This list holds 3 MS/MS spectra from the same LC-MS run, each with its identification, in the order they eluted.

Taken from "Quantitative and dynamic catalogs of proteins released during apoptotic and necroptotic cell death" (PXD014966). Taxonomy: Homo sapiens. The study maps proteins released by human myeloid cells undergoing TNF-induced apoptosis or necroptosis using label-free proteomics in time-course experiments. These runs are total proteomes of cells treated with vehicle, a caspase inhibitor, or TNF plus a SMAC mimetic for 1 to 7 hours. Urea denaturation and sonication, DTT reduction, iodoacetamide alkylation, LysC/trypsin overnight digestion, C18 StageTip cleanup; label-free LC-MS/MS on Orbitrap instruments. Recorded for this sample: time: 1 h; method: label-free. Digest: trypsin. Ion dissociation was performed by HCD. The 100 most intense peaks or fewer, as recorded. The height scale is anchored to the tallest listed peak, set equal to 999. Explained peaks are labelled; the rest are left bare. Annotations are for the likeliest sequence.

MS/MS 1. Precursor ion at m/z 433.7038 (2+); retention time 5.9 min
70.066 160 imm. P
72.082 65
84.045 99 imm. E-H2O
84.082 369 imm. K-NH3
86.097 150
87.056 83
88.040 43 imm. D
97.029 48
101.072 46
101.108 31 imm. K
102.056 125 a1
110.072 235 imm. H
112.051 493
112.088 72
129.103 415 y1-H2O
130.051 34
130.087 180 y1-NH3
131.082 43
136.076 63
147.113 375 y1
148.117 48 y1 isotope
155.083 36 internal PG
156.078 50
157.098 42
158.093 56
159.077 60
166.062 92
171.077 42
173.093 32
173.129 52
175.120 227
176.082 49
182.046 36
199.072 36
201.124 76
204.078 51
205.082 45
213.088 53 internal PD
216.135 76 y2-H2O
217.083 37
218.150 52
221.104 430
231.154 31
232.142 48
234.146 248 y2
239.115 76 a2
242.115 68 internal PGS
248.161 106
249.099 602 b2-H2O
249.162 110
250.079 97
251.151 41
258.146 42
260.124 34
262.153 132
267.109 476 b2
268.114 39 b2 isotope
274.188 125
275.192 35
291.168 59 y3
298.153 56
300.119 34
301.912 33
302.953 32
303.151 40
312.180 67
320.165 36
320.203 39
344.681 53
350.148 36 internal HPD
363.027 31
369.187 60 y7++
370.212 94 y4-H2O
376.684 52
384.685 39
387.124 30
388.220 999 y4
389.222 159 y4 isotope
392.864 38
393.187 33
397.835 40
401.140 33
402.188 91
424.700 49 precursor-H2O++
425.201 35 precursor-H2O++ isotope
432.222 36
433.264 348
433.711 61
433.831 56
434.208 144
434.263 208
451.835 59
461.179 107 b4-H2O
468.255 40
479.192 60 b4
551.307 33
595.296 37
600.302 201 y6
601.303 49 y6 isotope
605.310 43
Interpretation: EHPDPGSK
Match confidence: 99%
Error: +0.1 ppm
Bonds covered: 6 of 7
From protein: Set1/Ash2 histone methyltransferase complex subunit ASH2 (ASH2L, Q9UBL3)
Residues the ladder does not order: P3-D4

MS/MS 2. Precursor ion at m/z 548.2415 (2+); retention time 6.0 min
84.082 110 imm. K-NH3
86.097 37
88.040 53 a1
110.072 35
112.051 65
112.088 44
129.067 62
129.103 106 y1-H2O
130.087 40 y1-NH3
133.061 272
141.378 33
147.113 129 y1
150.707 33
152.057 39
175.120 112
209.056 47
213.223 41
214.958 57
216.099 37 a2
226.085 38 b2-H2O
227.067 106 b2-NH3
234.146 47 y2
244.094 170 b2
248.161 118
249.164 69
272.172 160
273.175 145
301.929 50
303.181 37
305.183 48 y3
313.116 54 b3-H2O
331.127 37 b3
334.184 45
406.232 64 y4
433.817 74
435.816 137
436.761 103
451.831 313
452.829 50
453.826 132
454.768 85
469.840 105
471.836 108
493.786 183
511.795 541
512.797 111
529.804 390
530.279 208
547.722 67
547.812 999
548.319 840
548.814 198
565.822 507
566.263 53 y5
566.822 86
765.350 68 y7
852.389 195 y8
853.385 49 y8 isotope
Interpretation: DQSAQC[Carbamidomethyl]TASK
Match confidence: 99%
Error: +2.0 ppm
Bonds covered: 7 of 9
From protein: E3 ubiquitin-protein ligase HUWE1 (HUWE1, Q7Z6Z7)
Residues the ladder does not order: D1-Q2, A4-Q5

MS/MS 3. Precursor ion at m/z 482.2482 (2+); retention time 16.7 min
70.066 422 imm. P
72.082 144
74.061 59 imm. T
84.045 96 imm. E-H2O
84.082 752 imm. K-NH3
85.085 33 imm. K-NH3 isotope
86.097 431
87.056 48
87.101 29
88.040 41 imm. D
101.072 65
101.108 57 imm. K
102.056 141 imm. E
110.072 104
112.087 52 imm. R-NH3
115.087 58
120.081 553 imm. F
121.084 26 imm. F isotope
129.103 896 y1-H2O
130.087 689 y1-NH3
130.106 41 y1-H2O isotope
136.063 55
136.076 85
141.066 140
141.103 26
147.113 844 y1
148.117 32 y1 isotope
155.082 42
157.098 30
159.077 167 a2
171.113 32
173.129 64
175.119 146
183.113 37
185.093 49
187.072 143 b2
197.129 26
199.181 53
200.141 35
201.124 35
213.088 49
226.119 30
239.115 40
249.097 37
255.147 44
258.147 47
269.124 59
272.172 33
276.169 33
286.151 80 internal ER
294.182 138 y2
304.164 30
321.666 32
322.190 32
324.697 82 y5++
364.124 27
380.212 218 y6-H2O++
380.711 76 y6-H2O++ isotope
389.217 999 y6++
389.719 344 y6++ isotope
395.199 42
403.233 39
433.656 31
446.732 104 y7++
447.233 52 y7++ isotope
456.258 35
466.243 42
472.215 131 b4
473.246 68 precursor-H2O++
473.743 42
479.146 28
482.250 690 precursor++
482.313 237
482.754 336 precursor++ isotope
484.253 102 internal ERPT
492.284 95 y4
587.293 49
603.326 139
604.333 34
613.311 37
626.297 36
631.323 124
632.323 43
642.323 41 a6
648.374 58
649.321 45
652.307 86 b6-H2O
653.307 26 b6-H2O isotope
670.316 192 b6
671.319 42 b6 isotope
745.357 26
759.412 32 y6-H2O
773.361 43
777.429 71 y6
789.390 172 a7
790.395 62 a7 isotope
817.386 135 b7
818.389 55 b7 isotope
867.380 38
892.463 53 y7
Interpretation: ADERPTFK
Match confidence: 99%
Error: -0.3 ppm
Bonds covered: 6 of 7
From protein: Tyrosine-protein kinase BTK (BTK, Q06187)
Residues the ladder does not order: P5-T6